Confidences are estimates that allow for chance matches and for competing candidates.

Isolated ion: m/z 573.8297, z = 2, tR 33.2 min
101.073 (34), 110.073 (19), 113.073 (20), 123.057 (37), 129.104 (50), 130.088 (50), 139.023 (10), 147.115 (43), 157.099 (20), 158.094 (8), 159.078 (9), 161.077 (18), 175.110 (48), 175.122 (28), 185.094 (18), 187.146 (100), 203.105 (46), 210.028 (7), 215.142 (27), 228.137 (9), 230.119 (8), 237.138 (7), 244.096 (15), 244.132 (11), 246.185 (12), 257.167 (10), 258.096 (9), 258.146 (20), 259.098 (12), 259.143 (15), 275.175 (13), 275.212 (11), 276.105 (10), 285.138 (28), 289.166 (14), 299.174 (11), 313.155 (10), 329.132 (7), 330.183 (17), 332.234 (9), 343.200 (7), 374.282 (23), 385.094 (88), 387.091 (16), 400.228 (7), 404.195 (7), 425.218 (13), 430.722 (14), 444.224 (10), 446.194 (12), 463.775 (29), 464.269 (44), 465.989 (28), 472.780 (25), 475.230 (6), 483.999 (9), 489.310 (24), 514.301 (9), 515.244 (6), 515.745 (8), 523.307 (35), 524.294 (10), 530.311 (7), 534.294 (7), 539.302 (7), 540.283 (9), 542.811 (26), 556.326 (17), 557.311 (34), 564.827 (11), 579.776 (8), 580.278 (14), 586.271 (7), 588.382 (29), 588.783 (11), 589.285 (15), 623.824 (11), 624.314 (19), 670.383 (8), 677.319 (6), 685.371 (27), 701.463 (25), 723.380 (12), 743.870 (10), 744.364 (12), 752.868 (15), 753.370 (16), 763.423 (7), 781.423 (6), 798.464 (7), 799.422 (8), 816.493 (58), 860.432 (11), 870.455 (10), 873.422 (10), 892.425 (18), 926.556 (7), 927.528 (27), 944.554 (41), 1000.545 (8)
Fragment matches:
| m/z | ion |
|---|---|
| 147.115 | y1 +K |
| 246.185 | y2 +V |
| 374.282 | y3 +K |
| 489.310 | y4 +D |
| 588.382 | y5 +V |
| 701.463 | y6 +L |
| 816.493 | y7 +D |
| 944.554 | y8 +Q |
| 472.780 | y8(2+) |
| 523.307 | y9(2+) +T |
| 203.105 | b2 +TT |
| 446.194 | b4 +QD |
| 1000.545 | b9 |
| 129.104 | y1-H2O |
| 130.088 | y1-NH3 |
| 927.528 | y8-NH3 |
| 463.775 | y8-H2O(2+) |
| 464.269 | y8-NH3(2+) |
| 514.301 | y9-H2O(2+) |
| 185.094 | b2-H2O |
| 313.155 | b3-H2O |
| 175.110 | a2 |
| 564.827 | prec-H2O(2+) |
| 343.200 | internal VDK |
| 101.073 | imm Q |
Putative peptide: TTQDLVDKVK
Probability correct: 99%
Modified residues: none; Elemental formula: C49H87N13O18; Calculated monoisotopic mass: 1145.6292 Da; Precursor error: +13.6 ppm; Matched intensity: 39%; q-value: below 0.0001; Order not shown by the fragments: none
Probably co-isolated: STVHVSFDQK [z=2] - y2 275.175, b4 425.218, y6 723.380, y7 860.432, b8 873.422

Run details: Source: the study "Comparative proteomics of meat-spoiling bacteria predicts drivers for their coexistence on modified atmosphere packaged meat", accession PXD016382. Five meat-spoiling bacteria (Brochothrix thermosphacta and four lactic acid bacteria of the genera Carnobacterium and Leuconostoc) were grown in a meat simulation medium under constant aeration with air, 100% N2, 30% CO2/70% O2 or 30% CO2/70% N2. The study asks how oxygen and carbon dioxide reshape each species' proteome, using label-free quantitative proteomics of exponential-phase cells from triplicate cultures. Conditions of this sample: material: bacterial cells; medium: meat simulation medium; time: exponential growth phase. Proteolysis: trypsin. Instrument used: Q Exactive HF-X. Fragmentation used: HCD.